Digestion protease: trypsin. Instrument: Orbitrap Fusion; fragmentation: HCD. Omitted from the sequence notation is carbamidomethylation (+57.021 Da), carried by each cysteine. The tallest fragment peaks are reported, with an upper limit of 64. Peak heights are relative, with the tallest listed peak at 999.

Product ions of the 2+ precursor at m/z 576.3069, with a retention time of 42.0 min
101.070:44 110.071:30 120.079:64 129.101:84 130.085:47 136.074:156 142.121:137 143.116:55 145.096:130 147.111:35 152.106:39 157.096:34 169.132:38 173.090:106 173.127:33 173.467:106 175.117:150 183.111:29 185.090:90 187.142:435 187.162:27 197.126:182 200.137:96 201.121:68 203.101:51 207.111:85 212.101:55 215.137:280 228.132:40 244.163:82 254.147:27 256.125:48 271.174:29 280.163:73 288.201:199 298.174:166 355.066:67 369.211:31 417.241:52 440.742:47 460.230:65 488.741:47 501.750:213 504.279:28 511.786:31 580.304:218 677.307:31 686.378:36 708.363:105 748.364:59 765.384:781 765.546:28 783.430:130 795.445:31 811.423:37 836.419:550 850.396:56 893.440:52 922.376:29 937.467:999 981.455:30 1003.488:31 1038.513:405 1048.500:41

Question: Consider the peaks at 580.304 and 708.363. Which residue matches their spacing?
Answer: Gap: 128.059 | Match: glutamine (Q) | Residue mass: 128.059

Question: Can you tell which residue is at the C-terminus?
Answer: Arginine (R)

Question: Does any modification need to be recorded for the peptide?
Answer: Modifications to report: none.

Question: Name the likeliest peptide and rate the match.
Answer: ITTAGQYELR
Confidence: near certain

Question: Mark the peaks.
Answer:
  175.117 y1
  288.201 y2
  417.241 y3
  580.304 y4
  708.363 y5
  765.384 y6
  836.419 y7
  937.467 y8
  1038.513 y9
  215.137 b2
  271.174 y2-17
  460.230 y8-18^2
  197.126 b2-18
  298.174 b3-18
  369.211 b4-18
  187.142 a2
  145.096 internal TA-28
  173.090 internal TA
  185.090 internal TT-18
  203.101 internal TT
  101.070 Q immonium
  136.074 Y immonium

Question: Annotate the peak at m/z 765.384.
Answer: Ion: y6. m/z: 765.384. Corresponds to the last 6 residues (GQYELR), charge 1+.